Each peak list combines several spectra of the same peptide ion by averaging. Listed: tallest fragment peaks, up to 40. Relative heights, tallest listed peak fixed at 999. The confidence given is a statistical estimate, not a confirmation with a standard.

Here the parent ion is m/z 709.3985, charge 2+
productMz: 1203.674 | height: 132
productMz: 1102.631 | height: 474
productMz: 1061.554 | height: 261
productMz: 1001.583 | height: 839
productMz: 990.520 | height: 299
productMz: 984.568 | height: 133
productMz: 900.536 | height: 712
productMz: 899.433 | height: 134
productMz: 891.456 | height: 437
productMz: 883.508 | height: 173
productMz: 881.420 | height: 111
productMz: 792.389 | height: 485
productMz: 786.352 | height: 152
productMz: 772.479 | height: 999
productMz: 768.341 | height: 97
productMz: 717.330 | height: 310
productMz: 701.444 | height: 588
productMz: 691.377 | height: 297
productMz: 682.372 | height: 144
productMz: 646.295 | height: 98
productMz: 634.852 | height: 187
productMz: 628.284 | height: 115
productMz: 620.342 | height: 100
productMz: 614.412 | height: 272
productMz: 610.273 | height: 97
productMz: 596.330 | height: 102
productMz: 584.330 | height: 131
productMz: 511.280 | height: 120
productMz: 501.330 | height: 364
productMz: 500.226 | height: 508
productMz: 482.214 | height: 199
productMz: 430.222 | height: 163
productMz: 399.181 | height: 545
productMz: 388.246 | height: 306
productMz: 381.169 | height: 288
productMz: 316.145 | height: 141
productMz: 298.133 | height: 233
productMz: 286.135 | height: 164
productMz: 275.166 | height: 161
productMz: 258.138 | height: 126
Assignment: (ac)-ATTTTQASLLLQK
Confidence: 99%
Mods: acetylation on the N-terminus
Formula: C61H108N16O22
Explained intensity: 66%
Residues whose order the peaks leave open: A1-T2, Q12-K13
Assignments: y2-NH3 = 258.138 | y2 = 275.166 | b3-H2O = 298.133 | b3 = 316.145 | y3 = 388.246 | b4-H2O = 399.181 | b5-H2O = 500.226 | y4 = 501.330 | y5 = 614.412 | b6-H2O = 628.284 | b6 = 646.295 | y6 = 701.444 | b7 = 717.330 | y7 = 772.479 | b8-H2O = 786.352 | y8-NH3 = 883.508 | b9-H2O = 899.433 | y8 = 900.536 | y9 = 1001.583 | y10 = 1102.631 | y11 = 1203.674

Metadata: Sample from Zea mays. The fragmentation method was CID.